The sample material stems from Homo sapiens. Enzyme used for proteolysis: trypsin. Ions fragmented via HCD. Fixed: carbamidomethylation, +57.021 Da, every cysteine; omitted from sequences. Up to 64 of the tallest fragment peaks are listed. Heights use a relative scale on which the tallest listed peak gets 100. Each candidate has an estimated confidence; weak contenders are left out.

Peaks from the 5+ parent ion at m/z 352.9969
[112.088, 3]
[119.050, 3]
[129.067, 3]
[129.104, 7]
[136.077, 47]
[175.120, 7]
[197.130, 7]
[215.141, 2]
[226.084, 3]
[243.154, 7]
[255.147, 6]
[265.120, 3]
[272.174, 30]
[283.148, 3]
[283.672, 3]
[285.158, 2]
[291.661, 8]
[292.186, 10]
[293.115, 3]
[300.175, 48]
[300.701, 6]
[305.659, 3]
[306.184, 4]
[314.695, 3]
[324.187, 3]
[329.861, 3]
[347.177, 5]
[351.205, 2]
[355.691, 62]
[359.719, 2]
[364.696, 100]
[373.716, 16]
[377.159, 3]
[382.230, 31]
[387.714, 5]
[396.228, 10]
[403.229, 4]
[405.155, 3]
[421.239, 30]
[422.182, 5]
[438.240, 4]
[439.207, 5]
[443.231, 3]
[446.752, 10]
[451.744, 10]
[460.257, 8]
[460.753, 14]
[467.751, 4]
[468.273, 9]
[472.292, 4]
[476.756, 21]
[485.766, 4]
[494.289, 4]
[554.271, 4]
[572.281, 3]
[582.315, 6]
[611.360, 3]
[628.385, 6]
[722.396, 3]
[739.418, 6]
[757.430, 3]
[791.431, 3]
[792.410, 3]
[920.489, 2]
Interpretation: KSKNGLYEIENGRPR
Confidence: high
Chemical formula: C75H125N25O24 | Theoretical neutral mass: 1759.9329 Da | Error: +8.6 ppm | Matched intensity: 70% | Bond coverage: 8 of 14 | Taxon: Homo sapiens | Neutral mass: 1759.948 Da | Order taken from the database: K1-L6, G12-R13
Interpreted peaks:
mz,ion
112.09,imm. R-NH3
136.08,imm. Y
175.12,y1
243.15,y4++
255.15,y2-NH3
265.12,internal-YE-CO
272.17,y2
285.16,internal-NGL
291.66,y5-NH3++
293.12,internal-YE
300.18,y5++
306.18,b6-NH3++
314.70,b6++
355.69,y6-H2O++
364.70,y6++
387.71,b7-NH3++
396.23,b7++
421.24,y7++
451.74,b8-H2O++
460.75,b8++
468.27,y4-NH3
476.76,y8-H2O++
485.77,y8++
582.32,y5-NH3
611.36,b6-NH3
628.39,b6
920.49,b8